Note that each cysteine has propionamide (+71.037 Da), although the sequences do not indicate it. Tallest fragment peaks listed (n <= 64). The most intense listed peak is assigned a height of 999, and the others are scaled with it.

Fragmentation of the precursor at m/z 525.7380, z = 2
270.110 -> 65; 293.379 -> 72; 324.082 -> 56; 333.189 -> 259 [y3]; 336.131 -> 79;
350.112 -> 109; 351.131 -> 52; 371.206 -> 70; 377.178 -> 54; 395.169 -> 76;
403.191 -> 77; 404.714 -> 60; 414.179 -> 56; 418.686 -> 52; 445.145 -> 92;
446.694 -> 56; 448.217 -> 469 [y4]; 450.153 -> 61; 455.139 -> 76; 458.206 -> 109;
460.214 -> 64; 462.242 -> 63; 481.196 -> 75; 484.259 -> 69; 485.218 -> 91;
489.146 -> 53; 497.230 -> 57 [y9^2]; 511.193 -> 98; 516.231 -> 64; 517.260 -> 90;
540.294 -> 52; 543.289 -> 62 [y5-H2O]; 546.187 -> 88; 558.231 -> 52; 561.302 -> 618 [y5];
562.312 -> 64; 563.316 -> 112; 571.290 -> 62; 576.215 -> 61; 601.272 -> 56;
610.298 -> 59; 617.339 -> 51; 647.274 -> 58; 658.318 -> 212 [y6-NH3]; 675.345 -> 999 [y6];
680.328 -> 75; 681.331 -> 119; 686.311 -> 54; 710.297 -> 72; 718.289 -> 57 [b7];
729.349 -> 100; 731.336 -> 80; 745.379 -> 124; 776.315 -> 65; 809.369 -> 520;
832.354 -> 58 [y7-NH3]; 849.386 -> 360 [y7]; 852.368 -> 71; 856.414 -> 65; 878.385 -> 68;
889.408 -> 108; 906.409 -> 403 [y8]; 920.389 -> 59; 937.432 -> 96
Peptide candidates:
1. GSGCNLDSAR (0.99)
Modified residues: only the fixed ones | Formula: C39H67N15O17S | Theoretical neutral mass: 1049.4560 Da | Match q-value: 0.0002 | Observed mass: 1049.461 Da | Termini: one end was not made by the enzyme | Order not fixed by the main ion series: S8-R10

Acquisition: The biological material was derived from Homo sapiens. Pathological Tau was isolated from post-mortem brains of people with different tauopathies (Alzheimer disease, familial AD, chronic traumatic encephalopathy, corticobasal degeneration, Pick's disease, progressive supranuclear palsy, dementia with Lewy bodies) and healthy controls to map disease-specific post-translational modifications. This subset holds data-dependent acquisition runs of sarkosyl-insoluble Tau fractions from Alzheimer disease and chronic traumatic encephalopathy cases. Conditions of this sample: material: cerebral cortex; clinical group: Alzheimer disease; extract: sarkosyl-insoluble fraction. Protein digestion was performed with trypsin. Instrument used: timsTOF Pro.